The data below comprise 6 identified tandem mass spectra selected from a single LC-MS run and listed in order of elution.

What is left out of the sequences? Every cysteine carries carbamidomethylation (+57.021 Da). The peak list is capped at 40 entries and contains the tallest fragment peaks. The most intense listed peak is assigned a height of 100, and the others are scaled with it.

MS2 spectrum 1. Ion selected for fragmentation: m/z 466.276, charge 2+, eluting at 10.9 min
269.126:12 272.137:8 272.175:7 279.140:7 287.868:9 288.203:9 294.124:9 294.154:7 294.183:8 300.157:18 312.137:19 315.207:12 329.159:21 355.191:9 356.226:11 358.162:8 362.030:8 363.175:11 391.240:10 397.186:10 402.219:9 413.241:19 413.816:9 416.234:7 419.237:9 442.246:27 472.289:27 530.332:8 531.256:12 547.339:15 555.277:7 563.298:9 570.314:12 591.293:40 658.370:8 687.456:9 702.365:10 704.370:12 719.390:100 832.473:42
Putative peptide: VLGDRPFK
Est. probability: 0.99
Annotated peaks: y2+ (294.183); int(GDR) (329.159); y3+ (391.240); int(LGDR) (442.246); y4+ (547.339); y6-NH3+ (702.365); y6+ (719.390); y7+ (832.473)

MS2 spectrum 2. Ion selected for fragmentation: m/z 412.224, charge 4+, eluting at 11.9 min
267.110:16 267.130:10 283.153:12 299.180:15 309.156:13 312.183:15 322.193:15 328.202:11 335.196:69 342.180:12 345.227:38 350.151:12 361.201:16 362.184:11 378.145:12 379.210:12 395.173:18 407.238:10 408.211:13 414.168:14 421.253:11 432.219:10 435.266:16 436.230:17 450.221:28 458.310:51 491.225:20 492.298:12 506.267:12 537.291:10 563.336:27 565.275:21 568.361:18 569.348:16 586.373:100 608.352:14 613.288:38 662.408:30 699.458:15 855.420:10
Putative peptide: ILGLQHEKNYDSTK
Est. probability: 0.90
Annotated peaks: y3+ (335.196); int(LQH) (379.210); int(QHE) (395.173); y4-H2O+ (432.219); y4+ (450.221); y5+ (613.288); b6+ (662.408); y7+ (855.420)

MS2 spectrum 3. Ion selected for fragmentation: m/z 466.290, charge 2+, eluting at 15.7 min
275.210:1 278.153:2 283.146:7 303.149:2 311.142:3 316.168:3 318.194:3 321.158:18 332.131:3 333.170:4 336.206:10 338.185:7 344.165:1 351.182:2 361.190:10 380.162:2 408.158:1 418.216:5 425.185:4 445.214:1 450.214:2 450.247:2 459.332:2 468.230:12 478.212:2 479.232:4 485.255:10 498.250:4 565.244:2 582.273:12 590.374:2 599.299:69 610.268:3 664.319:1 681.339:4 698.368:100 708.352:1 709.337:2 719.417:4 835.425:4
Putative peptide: VLEMALKK
Est. probability: 0.90
Annotated peaks: y2+ (275.210); y4+ (459.332); y5+ (590.374); y6+ (719.417)

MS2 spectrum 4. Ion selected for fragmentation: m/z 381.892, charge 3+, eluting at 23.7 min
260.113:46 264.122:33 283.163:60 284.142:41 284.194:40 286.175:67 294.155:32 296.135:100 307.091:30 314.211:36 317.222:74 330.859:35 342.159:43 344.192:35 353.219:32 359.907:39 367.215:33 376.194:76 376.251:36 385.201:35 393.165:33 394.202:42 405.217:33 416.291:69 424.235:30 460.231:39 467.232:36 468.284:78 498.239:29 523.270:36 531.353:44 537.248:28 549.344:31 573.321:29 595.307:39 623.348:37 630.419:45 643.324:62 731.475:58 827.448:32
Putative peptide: AFGHTVTIAVK
Est. probability: 0.90
Annotated peaks: y3+ (317.222); b8-H2O++ (405.217); y5+ (531.353); b6-H2O+ (595.307); y6+ (630.419); y7+ (731.475); b8+ (827.448)

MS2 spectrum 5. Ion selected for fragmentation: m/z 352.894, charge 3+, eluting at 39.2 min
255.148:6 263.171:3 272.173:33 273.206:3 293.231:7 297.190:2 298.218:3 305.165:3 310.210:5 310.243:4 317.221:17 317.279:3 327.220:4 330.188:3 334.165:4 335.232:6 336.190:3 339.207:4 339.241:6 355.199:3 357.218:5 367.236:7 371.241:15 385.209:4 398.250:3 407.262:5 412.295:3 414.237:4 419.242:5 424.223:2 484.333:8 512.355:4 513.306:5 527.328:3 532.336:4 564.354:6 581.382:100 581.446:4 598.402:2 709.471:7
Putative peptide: FSLKPLVPR
Est. probability: 0.99
Annotated peaks: y2-NH3+ (255.148); y2+ (272.173); int(LKP) (339.241); y3+ (371.241); y4+ (484.333); y5-NH3+ (564.354); y5+ (581.382); y6+ (709.471)

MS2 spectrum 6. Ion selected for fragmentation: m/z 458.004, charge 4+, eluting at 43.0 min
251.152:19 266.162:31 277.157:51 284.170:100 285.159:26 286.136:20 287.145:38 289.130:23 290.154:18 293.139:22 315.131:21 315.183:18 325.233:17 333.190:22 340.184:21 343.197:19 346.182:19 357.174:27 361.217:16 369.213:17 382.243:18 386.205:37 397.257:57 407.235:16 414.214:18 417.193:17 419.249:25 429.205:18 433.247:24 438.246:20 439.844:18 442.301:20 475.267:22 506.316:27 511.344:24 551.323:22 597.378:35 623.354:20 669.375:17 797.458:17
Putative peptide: LYVGAGEVDKAESILHK
Est. probability: 0.90
Annotated peaks: y2-H2O+ (266.162); b2+ (277.157); y2+ (284.170); int(VGAG) (285.159); int(GAGE) (315.131); y3+ (397.257); b4+ (433.247); y5+ (597.378); y7+ (797.458)

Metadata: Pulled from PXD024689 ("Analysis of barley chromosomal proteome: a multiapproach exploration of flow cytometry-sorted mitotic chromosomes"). The material is from Hordeum vulgare. Formaldehyde-fixed flow-sorted chromosomes were decrosslinked by heat, DNA digested by nuclease, proteins digested with trypsin in-gel or in-solution, peptides fractionated by SCX or reversed-phase microgradient, then nanoLC-MS/MS on a maXis UHR-Q-TOF, top-5 data-dependent CID. Sample conditions: strain: Morex. Digestion enzyme: trypsin. What were the spectra measured on? maXis.